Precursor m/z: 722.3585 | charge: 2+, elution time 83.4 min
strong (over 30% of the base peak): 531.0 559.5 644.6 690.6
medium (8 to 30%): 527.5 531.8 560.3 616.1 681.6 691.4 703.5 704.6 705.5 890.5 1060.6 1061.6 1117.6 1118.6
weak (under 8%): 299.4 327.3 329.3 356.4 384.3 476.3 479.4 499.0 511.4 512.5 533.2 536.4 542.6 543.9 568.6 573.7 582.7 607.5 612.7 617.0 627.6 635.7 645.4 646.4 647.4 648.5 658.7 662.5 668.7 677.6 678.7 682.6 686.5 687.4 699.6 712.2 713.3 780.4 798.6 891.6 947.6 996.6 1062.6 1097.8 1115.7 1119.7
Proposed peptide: GVGLGP[+15.9949]GPM[+15.9949]GLM[+15.9949]GPR (55%); alternatively GVGLGP[+15.9949]GP[+15.9949]MGLM[+15.9949]GPR (20%)
Fragment ions under the best match: 299.4 (a4), 327.3 (b4), 329.3 (y3), 356.4 (a5), 384.3 (b5), 476.3 (y4), 479.4 (b6-18), 531.0 (y10(2+)), 536.4 (b7-18), 559.5 (y11(2+)), 616.1 (y12(2+)), 644.6 (y13(2+)), 780.4 (b9-18), 798.6 (b9), 890.5 (y8), 891.6 (y8+i), 947.6 (y9), 1060.6 (y10), 1061.6 (y10+i), 1115.7 (b12), 1117.6 (y11), 1118.6 (y11+i)

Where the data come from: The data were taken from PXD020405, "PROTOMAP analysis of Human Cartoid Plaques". The sample comes from Homo sapiens. Recorded for this sample: material: carotid atherosclerotic plaque tissue; clinical group: carotid atherosclerosis; method: SDS-PAGE in-gel tryptic digest, label-free LC-MS/MS; fraction: gel band 4. Protein digestion was performed with trypsin. Fragmentation method: CID. Fragment tolerance: 0.5 m/z.